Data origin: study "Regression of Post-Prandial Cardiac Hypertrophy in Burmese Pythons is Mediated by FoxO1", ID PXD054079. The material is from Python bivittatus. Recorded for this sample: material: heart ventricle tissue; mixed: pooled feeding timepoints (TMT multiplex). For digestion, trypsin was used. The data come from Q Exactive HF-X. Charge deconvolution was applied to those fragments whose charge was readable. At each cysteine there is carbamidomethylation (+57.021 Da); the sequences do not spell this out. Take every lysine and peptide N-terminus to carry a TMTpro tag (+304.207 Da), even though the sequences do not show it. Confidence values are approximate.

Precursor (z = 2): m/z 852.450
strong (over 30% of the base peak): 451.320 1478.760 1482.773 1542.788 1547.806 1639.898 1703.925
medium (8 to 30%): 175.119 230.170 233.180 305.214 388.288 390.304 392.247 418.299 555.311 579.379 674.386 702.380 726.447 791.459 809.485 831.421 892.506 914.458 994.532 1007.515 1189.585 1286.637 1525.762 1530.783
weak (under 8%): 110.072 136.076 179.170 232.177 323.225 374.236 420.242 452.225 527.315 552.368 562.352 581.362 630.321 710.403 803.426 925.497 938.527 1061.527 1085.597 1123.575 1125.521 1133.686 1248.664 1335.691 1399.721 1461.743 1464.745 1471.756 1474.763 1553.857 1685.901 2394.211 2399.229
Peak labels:
  451.320 y1+
  579.379 y2+
  726.447 y3+
  392.247 b1+
  555.311 b2+
  702.380 b3+
  831.421 b4+
  1125.521 b6+
  562.352 y2-NH3+
  809.485 y4-CH4SO+
  938.527 y5-CH4SO+
  1085.597 y6-CH4SO+
  1248.664 y7-CH4SO+
  914.458 b5-CH4SO+
  1061.527 b6-CH4SO+
  1189.585 b7-CH4SO+
  527.315 a2+
  674.386 a3+
  803.426 a4+
  136.076 imm(Y)
  305.214 whole tag
Top candidate: SYFEM[Oxidation]FQK
ID confidence: almost certain, 99%
Other possibilities: n/a
Modifications: oxidation on M5
Elemental formula: C67[13C]14H120N12[15N]4O21S
Intensity explained: 25%
Cleavages seen: 7 of 7
Organism: Python bivittatus
Order not shown by the fragments: none